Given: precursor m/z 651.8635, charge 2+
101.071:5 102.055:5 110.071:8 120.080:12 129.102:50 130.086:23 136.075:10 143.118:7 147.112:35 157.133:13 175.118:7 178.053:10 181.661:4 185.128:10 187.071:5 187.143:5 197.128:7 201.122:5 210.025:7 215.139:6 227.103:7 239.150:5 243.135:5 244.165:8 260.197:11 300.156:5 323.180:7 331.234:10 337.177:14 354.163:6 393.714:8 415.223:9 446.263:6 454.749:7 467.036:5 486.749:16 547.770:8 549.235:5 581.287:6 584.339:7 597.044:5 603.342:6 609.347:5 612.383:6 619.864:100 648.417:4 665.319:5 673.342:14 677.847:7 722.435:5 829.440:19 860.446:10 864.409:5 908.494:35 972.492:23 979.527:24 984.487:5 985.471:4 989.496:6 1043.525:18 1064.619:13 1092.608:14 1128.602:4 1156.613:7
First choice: unidentified
Neutral mass: 1301.712 Da

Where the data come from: Derived from Mus musculus. Recorded for this sample: material: keratinocytes; genotype: Cre-inducible TurboID-MAP3K1 transgenic. The protein sample was treated with trypsin for digestion. The measurements used Orbitrap Eclipse as the mass spectrometer and HCD for fragmentation.